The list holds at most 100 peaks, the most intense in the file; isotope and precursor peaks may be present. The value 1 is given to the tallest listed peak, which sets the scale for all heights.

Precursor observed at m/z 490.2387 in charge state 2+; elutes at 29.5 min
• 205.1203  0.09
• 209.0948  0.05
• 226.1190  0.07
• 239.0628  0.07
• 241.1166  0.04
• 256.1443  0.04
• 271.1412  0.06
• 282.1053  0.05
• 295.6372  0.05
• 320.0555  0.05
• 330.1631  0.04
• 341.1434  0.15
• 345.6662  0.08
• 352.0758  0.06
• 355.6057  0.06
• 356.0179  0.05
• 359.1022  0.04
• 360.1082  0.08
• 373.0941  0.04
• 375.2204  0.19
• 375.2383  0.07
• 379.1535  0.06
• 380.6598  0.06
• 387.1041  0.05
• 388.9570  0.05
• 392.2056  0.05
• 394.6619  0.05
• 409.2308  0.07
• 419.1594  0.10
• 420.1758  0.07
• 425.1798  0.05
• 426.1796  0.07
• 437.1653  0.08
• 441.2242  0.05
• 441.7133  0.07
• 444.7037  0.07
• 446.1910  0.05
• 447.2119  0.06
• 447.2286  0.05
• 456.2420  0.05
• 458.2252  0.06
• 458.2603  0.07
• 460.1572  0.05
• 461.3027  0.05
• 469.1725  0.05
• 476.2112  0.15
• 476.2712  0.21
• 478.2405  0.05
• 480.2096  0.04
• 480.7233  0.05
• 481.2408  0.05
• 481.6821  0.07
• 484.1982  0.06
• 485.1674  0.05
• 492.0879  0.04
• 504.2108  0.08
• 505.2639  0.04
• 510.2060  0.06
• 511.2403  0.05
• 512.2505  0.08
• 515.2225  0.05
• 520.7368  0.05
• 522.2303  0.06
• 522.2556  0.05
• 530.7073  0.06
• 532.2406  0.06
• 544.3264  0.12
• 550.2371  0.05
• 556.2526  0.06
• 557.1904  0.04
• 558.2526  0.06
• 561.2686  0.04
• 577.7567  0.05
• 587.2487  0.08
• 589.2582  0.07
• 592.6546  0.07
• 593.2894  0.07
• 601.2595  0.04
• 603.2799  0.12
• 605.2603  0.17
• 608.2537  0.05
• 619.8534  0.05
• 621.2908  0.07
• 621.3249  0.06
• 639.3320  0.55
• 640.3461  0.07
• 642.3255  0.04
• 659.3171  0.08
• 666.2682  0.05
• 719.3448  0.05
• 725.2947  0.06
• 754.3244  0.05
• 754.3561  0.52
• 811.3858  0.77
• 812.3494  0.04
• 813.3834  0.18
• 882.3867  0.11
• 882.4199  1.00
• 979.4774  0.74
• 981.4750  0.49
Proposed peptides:
1. PAGDYTLDK (near certain, 99%)
Mods: none | Molecular formula: C43H66N10O16 | Precursor mass error: -3.0 ppm | Bonds covered: 6 of 8 | Protein: YceI-like domain protein (CCNA_02692, A0A0H3CB88) | Location: 44-52 | Organism: Caulobacter vibrioides | Observed mass: 978.463 Da
Ion assignments: 882.4199 [y8], 811.3858 [y7], 979.4774 [p], 639.3320 [y5], 754.3561 [y6], 476.2712 [y4], 375.2204 [y3], 605.2603 [b6], 341.1434 [b4], 476.2112 [a5], 504.2108 [b5], 437.1653 [internal GDYT], 587.2487 [b6-H2O], 441.7133 [y8++], 226.1190 [b3], 458.2603 [y4-H2O], 621.3249 [y5-H2O], 481.2408 [p-H2O++], 330.1631 [internal TLD]

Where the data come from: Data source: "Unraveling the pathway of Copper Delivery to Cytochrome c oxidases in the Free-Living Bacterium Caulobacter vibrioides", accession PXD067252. The sample derives from Caulobacter vibrioides NA1000. Sample details: strain: NA1000; material: whole cells. Enzymatic digestion was performed using trypsin. The peptides were measured on timsTOF Pro.